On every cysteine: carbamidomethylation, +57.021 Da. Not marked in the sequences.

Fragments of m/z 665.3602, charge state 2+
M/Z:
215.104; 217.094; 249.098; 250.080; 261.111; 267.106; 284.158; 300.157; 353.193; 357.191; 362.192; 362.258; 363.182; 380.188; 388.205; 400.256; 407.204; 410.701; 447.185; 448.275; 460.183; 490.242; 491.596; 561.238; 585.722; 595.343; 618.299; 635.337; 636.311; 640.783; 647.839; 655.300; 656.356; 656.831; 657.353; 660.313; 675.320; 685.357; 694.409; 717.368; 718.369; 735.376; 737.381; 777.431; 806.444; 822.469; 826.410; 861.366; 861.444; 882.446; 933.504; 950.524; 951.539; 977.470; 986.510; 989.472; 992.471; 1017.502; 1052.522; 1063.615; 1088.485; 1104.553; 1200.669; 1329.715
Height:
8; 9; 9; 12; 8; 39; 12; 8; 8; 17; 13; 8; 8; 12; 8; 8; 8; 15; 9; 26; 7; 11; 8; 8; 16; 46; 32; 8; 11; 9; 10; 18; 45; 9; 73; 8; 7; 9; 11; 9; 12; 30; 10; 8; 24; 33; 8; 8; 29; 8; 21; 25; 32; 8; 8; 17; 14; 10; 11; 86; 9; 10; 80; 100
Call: EHLQQVFSTLK
Certainty: 99%
Modifications: none | Calculated monoisotopic mass: 1328.7089 Da | Matched intensity: 54% | Cleavages seen: 7 of 10 | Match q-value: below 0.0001 | Observed mass: 1328.706 Da
Annotated peaks: 1329.72 (prec) | 1063.62 (y9) | 1200.67 (y10) | 595.34 (y5) | 656.36 (prec-H2O^2) | 267.11 (b2) | 822.47 (y7) | 618.30 (b5-H2O) | 735.38 (b6) | 448.28 (y4) | 950.52 (y8) | 933.50 (y8-NH3) | 380.19 (b3) | 694.41 (y6) | 1052.52 (b9-H2O) | 490.24 (b4-H2O) | 636.31 (b5) | 249.10 (b2-H2O) | 717.37 (b6-H2O) | 882.45 (b7)

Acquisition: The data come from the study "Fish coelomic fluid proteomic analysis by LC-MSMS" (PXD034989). Proteins were proteolysed with trypsin. Acquired on timsTOF Pro.